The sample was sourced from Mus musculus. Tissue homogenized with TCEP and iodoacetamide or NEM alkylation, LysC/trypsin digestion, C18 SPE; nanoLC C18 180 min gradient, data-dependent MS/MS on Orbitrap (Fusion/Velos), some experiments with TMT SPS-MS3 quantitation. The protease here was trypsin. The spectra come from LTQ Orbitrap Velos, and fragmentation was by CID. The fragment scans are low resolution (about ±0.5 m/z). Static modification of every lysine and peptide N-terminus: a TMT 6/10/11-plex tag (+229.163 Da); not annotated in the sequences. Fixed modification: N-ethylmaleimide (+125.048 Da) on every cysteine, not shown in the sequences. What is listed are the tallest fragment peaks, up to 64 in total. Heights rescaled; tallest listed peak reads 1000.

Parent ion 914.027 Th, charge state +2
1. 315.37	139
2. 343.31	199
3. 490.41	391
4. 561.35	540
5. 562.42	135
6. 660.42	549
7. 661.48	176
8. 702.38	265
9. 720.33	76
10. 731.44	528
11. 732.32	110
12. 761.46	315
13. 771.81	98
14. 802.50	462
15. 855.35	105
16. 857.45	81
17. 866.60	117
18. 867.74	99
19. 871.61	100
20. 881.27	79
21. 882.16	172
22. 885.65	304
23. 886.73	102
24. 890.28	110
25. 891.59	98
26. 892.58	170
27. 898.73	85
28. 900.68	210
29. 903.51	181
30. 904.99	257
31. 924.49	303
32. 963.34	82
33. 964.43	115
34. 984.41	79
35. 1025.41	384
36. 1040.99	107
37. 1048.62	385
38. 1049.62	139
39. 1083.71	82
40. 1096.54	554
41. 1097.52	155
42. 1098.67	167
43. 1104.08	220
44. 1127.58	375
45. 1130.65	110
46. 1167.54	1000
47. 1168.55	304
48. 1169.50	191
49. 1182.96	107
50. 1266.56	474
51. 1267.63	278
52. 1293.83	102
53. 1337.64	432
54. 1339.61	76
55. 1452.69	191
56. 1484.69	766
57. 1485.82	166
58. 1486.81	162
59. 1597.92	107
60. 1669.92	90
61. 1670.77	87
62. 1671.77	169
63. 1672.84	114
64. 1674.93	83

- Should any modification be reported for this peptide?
  No modification to report.

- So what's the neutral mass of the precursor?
  1826.039 Da, where the mass equals 2 times (m/z − 1.00728).

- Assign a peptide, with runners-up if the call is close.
  IFAVAATYPYQVVR
Posterior probability: 99%

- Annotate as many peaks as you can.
  y6 (761.46) | y7 (924.49) | y8 (1025.41) | y9 (1096.54) | y10 (1167.54) | y11 (1266.56) | y12 (1337.64) | y13 (1484.69) | b1 (343.31) | b2 (490.41) | b3 (561.35) | b4 (660.42) | b5 (731.44) | b6 (802.50) | b7 (903.51) | b8-H2O (1048.62) | a1 (315.37) | p-H2O²⁺ (904.99) | b3+i (562.42) | b4+i (661.48) | b5+i (732.32) | b8-H2O+i (1049.62) | y9+i (1097.52) | y10+i (1168.55) | y11+i (1267.63) | y13+i (1485.82)

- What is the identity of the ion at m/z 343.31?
  m/z 343.31, ion b1, the first residue (I), charge 1+.

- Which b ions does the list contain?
  b1, b2, b3, b4, b5, b6 and b7.